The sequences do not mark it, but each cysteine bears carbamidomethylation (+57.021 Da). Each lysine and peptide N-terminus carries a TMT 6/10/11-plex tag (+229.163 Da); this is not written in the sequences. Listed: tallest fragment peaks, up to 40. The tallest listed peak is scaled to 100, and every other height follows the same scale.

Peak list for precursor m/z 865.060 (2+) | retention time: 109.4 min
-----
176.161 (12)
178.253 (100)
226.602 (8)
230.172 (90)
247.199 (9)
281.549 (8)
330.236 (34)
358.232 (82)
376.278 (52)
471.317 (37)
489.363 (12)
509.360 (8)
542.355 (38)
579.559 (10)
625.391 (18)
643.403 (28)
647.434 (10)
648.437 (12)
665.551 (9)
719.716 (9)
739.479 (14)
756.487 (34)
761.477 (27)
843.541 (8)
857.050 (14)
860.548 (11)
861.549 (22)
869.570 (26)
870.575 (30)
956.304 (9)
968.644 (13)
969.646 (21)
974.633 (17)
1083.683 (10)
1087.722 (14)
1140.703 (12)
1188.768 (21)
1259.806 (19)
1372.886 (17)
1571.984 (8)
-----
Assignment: QLATLLVNGTLK
Estimated confidence: 99%
Modifications: only the fixed ones; Elemental formula: C73[13C]8H143N17[15N]2O21; Theoretical neutral mass: 1728.0915 Da; Intensity explained: 55%; Cleavages seen: 10 of 11; Protein match: 16S rRNA (cytosine(967)-C(5))-methyltransferase (Dhaf_3851, B8FS79); Precursor neutral mass: 1728.105 Da; Stretches of unproven order: G9-T10
Peak assignments: whole tag = 230.17; a1 = 330.24; b1 = 358.23; y1 = 376.28; b2 = 471.32; y2 = 489.36; b3 = 542.36; b4-H2O = 625.39; b4 = 643.40; y4 = 647.43; b5 = 756.49; y5 = 761.48; y6 = 860.55; b6 = 869.57; b7 = 968.64

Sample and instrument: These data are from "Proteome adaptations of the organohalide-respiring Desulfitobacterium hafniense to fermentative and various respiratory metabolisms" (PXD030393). organism=Desulfitobacterium hafniense DCB-2. Experimental condition: strain: DCB-2; material: cells; extract: OFF-Gel peptide fraction; fraction: 12. Digestion enzyme: trypsin. Instrument: Orbitrap Fusion Lumos; fragmentation: HCD.